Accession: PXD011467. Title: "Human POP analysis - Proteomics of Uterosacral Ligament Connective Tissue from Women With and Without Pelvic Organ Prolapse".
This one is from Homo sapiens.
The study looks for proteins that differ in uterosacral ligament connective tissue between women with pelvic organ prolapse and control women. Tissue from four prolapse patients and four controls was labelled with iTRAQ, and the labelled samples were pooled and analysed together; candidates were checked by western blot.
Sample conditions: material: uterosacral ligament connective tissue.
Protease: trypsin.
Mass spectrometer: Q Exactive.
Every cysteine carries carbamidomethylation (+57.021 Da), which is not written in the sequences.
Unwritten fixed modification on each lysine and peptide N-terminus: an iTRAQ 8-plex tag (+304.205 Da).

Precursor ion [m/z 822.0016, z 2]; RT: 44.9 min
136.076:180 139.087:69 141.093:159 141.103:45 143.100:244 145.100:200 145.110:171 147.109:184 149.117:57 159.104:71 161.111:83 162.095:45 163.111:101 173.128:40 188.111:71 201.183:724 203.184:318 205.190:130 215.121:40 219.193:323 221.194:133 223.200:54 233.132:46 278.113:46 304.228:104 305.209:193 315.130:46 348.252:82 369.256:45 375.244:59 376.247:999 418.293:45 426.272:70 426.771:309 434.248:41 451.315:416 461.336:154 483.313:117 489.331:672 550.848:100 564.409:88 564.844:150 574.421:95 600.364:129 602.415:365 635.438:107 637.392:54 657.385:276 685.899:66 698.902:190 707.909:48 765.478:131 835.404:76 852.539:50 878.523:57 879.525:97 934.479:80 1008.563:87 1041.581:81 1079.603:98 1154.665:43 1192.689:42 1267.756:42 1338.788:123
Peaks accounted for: 451.315 [y1 +K]; 564.409 [y2 +L]; 635.438 [y3 +A]; 878.523 [y5 +NE]; 1041.581 [y6 +Y]; 1154.665 [y7 +I]; 1267.756 [y8 +L]; 376.247 [b1 +A]; 489.331 [b2 +L]; 602.415 [b3 +I]; 765.478 [b4 +Y]; 879.525 [b5 +N]; 1008.563 [b6 +E]; 1079.603 [b7 +A]; 1192.689 [b8 +L]; 348.252 [a1]; 461.336 [a2]; 574.421 [a3]; 278.113 [YN internal]; 315.130 [NEA internal]; 136.076 [immonium Y]; 305.209 [cleaved tag]
Rank 1: ALIYNEALK (prob. 99%)
Formula: C62[13C]14H127N17[15N]2O20
Theoretical neutral mass: 1641.9915 Da
Error: -1.7 ppm
Matched intensity: 43%
Bonds covered: 8 of 8
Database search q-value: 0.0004
Protein match: Protein S100-A6 (S100A6, P06703)
Residues: 81-89
Observed mass: 1641.989 Da
Residues whose order the peaks leave open: none